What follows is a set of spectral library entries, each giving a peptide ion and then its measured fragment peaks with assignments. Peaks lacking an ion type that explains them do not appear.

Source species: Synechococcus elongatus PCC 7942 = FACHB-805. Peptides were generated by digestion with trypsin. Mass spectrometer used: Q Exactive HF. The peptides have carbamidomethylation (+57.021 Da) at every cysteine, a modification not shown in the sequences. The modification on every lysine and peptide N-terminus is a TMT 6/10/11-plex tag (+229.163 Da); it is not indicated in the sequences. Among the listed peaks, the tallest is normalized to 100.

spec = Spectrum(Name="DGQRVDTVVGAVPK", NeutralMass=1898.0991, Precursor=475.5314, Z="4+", mass=np.array([157.097,230.170,237.168,343.693,345.198,376.276,450.741,473.329,492.259,501.264,530.277,541.794,550.799,600.333,619.838,628.844,664.362,669.353,883.448,900.471,984.499,1001.523,1083.563,1100.591,1256.682]), I=np.array([2,26,43,4,5,49,38,100,7,29,2,5,33,18,2,76,21,4,3,2,2,2,1,2,3]), assignment=["internal VG","tag ion","y2 2+","b4 2+","b1","y1","b6 2+","y2","b7-H2O 2+","b7 2+","b3","b8-H2O 2+","b8 2+","b9 2+","b10-H2O 2+","b10 2+","b11 2+","b4-NH3","b6-NH3","b6","b7-NH3","b7","b8-NH3","b8","b10"])
Conf.: 0.99

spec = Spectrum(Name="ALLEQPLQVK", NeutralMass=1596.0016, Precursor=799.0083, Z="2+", mass=np.array([230.171,273.213,301.208,339.203,376.276,386.297,414.292,475.345,499.381,527.376,586.376,603.403,628.424,656.418,756.484,784.478,813.540,924.576]), I=np.array([100,14,38,9,38,8,35,16,4,18,4,11,4,24,5,20,22,3]), assignment=["tag ion","a1","b1","internal QPL","y1","a2","b2","y2","a3","b3","y3-NH3","y3","a4","b4","a5","b5","y5","y6-NH3"])
Conf.: 0.99

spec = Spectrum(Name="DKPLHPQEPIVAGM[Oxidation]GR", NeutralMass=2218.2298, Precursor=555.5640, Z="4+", mass=np.array([110.072,112.087,158.093,175.119,230.170,232.141,345.197,351.731,355.161,372.199,425.593,443.236,456.800,500.958,507.235,525.330,542.305,606.303,655.389,752.442,816.440,881.484]), I=np.array([70,12,18,54,56,10,11,9,22,9,16,22,47,9,10,100,27,15,9,46,12,13]), assignment=["imm H","imm R-NH3","y1-NH3","y1","tag ion","y2","b1","b2 2+","internal PQE","y4-CH4SO","b7 3+","y5-CH4SO","b4 2+","b9 3+","y5","b5 2+","y6-CH4SO","y6","y7-CH4SO","y8-CH4SO","y8","y9-CH4SO"])
Conf.: 0.99

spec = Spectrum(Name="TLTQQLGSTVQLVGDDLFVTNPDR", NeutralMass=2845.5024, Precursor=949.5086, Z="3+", mass=np.array([120.081,158.093,173.129,175.119,201.124,212.103,214.155,228.135,230.171,242.150,331.218,341.218,370.173,387.199,444.302,484.215,501.242,527.340,545.350,602.289,673.409,701.358,773.473,801.467,848.427,914.552,961.511,971.573,1058.605,1076.536,1141.643,1142.644,1159.653,1191.564,1192.567,1248.587,1347.654,1348.658,1460.737,1461.742]), I=np.array([21,10,11,96,18,10,18,22,60,20,12,11,30,50,26,14,28,12,35,34,51,25,9,100,25,39,30,32,19,19,24,25,13,9,11,51,26,34,10,14]), assignment=["imm F","y1-NH3","internal TV-CO","y1","internal TV","internal NP","internal QL-CO","internal VQ","tag ion","internal QL","b1","internal VQL","y3-NH3","y3","b2","y4-NH3","y4","b3-H2O","b3","y5","b4","y6","a5","b5","y7","b6","y8","b7","b8","y9","b9-H2O","b9-H2O isotope","b9","y10","y10 isotope","y11","y12","y12 isotope","y13","y13 isotope"])
Conf.: 0.99

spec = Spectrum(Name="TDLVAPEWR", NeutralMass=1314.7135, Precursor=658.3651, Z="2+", mass=np.array([112.087,158.093,159.092,175.119,230.170,303.223,331.218,344.172,361.198,446.245,559.328,570.267,587.294,729.435,870.483,955.530,985.510]), I=np.array([7,15,17,60,100,5,10,10,38,28,21,10,6,18,15,7,4]), assignment=["imm R-NH3","y1-NH3","imm W","y1","tag ion","a1","b1","y2-NH3","y2","b2","b3","y4-NH3","y4","b5","y7","b7","y8"])
Conf.: 0.99